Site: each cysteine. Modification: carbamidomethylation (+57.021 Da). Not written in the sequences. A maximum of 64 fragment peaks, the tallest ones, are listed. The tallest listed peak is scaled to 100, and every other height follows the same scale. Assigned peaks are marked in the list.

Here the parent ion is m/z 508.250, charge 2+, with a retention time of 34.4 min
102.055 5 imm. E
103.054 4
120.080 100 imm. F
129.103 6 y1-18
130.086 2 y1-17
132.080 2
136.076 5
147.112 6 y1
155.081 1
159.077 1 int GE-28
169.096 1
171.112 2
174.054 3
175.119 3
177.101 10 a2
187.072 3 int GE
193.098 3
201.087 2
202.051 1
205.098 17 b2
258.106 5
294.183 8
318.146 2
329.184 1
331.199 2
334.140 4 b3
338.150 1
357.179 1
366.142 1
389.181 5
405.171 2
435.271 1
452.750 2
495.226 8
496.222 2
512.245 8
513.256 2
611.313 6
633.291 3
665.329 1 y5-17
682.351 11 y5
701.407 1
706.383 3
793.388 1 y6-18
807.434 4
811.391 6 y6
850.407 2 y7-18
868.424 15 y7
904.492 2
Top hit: FGEFMEKK
Confidence: good, 95%
Molecular formula: C47H70N10O13S
Theoretical neutral mass: 1014.4845 Da
Explained intensity: 66%
Neutral mass: 1014.485 Da

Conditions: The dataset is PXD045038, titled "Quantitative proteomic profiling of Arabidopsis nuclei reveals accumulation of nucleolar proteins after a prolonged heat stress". Sample origin: Arabidopsis thaliana. Percoll-gradient nuclei isolation from seedlings; nuclear proteins stacked in SDS-PAGE gel, in-gel trypsin digestion; nanoAcquity nanoLC coupled to Q Exactive Plus, data-dependent acquisition, label-free XIC quantification (Proline). Experimental condition: strain: Col-0; material: seedling nuclei; time: 15-day-old seedlings; medium: MS medium with 1% sucrose; extract: nuclear protein extract. The digest was prepared with trypsin. Instrument = Q Exactive Plus.